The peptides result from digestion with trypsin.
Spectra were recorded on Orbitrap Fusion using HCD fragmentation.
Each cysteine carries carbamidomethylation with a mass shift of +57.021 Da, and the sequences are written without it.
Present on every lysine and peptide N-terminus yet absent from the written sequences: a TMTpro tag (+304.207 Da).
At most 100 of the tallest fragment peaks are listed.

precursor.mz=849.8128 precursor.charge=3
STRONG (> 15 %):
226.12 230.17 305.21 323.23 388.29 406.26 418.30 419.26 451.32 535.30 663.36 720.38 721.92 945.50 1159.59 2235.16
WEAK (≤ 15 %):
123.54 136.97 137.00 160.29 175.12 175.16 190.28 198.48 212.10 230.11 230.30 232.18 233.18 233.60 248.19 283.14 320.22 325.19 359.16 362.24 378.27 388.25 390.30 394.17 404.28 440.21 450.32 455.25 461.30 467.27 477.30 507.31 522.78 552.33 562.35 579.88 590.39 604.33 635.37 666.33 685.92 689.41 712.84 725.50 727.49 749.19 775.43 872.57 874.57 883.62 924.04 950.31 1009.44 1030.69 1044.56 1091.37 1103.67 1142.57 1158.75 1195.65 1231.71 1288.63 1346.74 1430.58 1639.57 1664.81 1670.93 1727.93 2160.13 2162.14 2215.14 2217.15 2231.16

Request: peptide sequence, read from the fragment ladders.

The precursor at m/z 849.8128 with charge 3+ has a neutral mass of 2546.417 Da.

Stepping through the y ions from the C-terminus, beginning from water plus a proton (19.018):
y1 451.32: +432.30 = K(+304.21)
y2 883.62: +432.30 = K(+304.21)
y3 1030.69: +147.07 = F
y4 1158.75: +128.06 = Q
Last y ion to whole peptide (MH+): 1388.67 = an unassigned stretch

Reading from the N-terminal end, the b series starts at a proton (1.007):
b1 406.26: +405.25 = T with the terminal +304.21
b2 535.30: +129.04 = E
b3 663.36: +128.06 = Q
b4 720.38: +57.02 = G
b6 945.50: +225.12 = perhaps P + Q (order unknown)
b7 1044.56: +99.06 = V
b8 1159.59: +115.03 = D
b9 1288.63: +129.04 = E
b(n) 1664.81: +376.18 = an unassigned stretch
From the final b ion to the full peptide (MH+, water subtracted): 864.60 = a gap consistent with K(+304.21) + K(+304.21)

The complement of y 1158.75 lies 101.05 from b 1288.63: T

Reading, N- to C-terminus: TEQG<gap 225.12>VDETQFKK (unresolved stretches are given as masses).

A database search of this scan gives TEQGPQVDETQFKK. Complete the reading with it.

Gap 225.12 -> PQ (225.111)
Peptide mass: 2546.416 Da (calculated).

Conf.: 0.99
Labelled peaks:
* 451.32 = y1
* 305.21 = intact tag
* 663.36 = b3
* 720.38 = b4
* 535.30 = b2
* 406.26 = b1
* 945.50 = b6
* 1159.59 = b8
* 283.14 = int. QGP
* 1044.56 = b7
* 883.62 = y2
* 507.31 = a2
* 1030.69 = y3
* 378.27 = a1
* 579.88 = y4(2+)
* 1664.81 = b12
* 359.16 = int. ETQ
* 325.19 = int. PQV
* 1288.63 = b9
* 1158.75 = y4
* 440.21 = int. PQVD
* 1142.57 = b8-NH3
* 685.92 = y6-H2O(2+)
* 635.37 = a3